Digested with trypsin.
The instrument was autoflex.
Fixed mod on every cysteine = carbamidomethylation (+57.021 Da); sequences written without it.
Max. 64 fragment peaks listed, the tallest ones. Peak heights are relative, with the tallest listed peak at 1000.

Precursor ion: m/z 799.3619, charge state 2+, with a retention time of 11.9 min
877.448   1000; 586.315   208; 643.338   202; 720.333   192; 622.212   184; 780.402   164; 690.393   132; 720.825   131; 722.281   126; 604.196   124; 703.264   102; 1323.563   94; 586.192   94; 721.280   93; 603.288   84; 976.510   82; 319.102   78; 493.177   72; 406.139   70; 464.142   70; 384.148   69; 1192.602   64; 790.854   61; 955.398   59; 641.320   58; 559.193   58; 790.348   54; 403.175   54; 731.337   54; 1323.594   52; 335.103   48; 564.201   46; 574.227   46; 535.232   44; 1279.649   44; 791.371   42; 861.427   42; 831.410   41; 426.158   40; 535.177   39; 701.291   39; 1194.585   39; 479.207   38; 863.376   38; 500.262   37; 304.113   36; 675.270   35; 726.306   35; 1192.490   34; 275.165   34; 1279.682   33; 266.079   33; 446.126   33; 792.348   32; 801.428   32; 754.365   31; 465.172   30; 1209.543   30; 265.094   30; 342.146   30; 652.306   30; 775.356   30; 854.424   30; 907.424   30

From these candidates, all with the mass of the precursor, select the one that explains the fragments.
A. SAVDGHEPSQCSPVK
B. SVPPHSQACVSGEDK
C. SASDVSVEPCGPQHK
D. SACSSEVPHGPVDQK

Answer: D

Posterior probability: 99%
Ion assignments: 586.315 (y5); 643.338 (y6); 780.402 (y7); 877.448 (y8); 976.510 (y9); 1192.602 (y11); 1279.649 (y12); 720.333 (y13(2+)); 319.102 (b3); 406.139 (b4); 493.177 (b5); 622.212 (b6); 721.280 (b7); 955.398 (b9); 1323.563 (b13); 726.306 (b14(2+)); 604.196 (b6-18); 703.264 (b7-18); 465.172 (a5); 790.348 (p-18(2+)); 790.854 (p-17(2+)); 304.113 (int(SSE)); 335.103 (int(CSS)); 464.142 (int(CSSE)); 603.288 (int(PHGPVD))